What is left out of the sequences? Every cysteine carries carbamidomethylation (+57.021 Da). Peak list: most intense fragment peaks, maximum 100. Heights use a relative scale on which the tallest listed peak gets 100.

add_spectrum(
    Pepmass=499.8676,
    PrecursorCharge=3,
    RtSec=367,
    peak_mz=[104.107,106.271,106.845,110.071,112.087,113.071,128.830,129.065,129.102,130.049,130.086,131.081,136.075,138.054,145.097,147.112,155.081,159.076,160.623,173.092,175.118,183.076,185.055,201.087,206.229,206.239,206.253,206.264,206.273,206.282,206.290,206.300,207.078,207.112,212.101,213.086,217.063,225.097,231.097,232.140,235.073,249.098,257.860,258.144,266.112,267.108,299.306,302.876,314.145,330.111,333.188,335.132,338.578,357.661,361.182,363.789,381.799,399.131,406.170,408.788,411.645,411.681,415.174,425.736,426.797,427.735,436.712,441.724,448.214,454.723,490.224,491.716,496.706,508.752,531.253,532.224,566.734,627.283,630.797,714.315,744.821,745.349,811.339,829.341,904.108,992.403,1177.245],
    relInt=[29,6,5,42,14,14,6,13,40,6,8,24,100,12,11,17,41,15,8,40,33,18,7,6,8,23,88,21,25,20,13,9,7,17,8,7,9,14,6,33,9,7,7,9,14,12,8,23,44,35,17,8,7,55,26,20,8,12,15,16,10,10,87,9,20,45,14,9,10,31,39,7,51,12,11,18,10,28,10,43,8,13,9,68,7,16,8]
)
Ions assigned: 110.071 is imm H; 112.087 is imm R-NH3; 131.081 is internal SA-CO; 136.075 is imm Y; 159.076 is internal SA; 173.092 is a(2); 175.118 is y(1); 183.076 is b(2)-H2O; 201.087 is b(2); 207.078 is internal M(ox)S-CO; 217.063 is internal M(ox)S-H2O; 225.097 is internal SH; 232.140 is y(2); 235.073 is internal M(ox)S; 249.098 is internal HE-H2O; 267.108 is internal HE; 314.145 is y(5)^2; 330.111 is b(3)-H2O; 357.661 is y(6)^2; 361.182 is y(3); 406.170 is y(7)-H2O^2; 415.174 is y(7)^2; 490.224 is y(4); 496.706 is y(8)^2; 532.224 is y(9)^2; 566.734 is y(10)-H2O^2; 627.283 is y(5); 714.315 is y(6); 829.341 is y(7); 992.403 is y(8)
Putative peptide: EAM(ox)SAYN(deam)SHEEGR
Reliability: 99%
Formula: C59H88N18O26S
Theoretical neutral mass: 1496.5838 Da
Mass error: -1.9 ppm
Explained intensity: 52%
Organism: Mus musculus
Precursor neutral mass: 1496.581 Da
Stretches of unproven order: E1-A2, M3-S4

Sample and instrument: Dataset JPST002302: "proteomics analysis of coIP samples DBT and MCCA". Species: Mus musculus. Experimental condition: treatment: anti-MCCA antibody pull-down. Cleaved with trypsin. The measurements used Q Exactive as the mass spectrometer and HCD for fragmentation.